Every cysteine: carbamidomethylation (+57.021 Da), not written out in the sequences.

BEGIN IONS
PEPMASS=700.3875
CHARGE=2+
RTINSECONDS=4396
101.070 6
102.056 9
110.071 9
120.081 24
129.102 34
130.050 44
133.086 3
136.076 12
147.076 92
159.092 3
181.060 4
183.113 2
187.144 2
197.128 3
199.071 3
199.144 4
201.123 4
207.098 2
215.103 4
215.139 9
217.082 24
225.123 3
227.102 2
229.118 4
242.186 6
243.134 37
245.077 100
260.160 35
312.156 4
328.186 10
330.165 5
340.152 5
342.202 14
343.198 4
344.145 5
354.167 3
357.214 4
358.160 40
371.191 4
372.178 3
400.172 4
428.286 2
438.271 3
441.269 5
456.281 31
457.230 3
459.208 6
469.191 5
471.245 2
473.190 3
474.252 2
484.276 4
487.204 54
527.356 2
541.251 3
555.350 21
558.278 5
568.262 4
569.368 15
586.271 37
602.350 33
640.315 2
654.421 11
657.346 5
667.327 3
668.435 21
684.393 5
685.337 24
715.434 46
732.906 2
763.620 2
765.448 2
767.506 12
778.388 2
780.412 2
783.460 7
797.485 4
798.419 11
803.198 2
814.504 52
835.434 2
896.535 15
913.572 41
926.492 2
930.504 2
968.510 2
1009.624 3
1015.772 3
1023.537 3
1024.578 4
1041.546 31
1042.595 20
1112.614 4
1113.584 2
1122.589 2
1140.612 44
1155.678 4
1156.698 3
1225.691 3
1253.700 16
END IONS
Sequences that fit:
1. DELEVVLKDVLQ - firm, 99%
Mass error: -0.1 ppm
Intensity explained: 76%
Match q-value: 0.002
From protein: Neprilysin (MME, P08473)
Neutral mass: 1398.760 Da
Order taken from the database: D1-E2
Assignments: 147.076 = y1+ +Q | 260.160 = y2+ +L | 474.252 = y4+ +DV | 602.350 = y5+ +K | 715.434 = y6+ +L | 814.504 = y7+ +V | 913.572 = y8+ +V | 245.077 = b2+ +DE | 358.160 = b3+ +L | 487.204 = b4+ +E | 586.271 = b5+ +V | 685.337 = b6+ +V | 798.419 = b7+ +L | 1041.546 = b9+ +KD | 1140.612 = b10+ +V | 1253.700 = b11+ +L | 130.050 = y1-NH3+ | 243.134 = y2-NH3+ | 342.202 = y3-NH3+ | 457.230 = y4-NH3+ | 797.485 = y7-NH3+ | 896.535 = y8-NH3+ | 340.152 = b3-H2O+ | 469.191 = b4-H2O+ | 568.262 = b5-H2O+ | 667.327 = b6-H2O+ | 780.412 = b7-H2O+ | 1023.537 = b9-H2O+ | 1122.589 = b10-H2O+ | 217.082 = a2+ | 330.165 = a3+ | 459.208 = a4+ | 558.278 = a5+ | 657.346 = a6+ | 1112.614 = a10+ | 199.144 = int VV | 201.123 = int EV-CO | 215.103 = int DV | 229.118 = int EV | 242.186 = int LK | 328.186 = int EVV | 343.198 = int KDV | 354.167 = int ELE-H2O | 357.214 = int LKD | 372.178 = int ELE | 441.269 = int LEVV | 456.281 = int VLKD | 471.245 = int ELEV | 101.070 = imm. Q | 102.056 = imm. E

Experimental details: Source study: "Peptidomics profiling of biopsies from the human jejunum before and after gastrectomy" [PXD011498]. The sample was prepared from Homo sapiens. Enzyme: none (no digestion step). Acquisition was done on Q Exactive.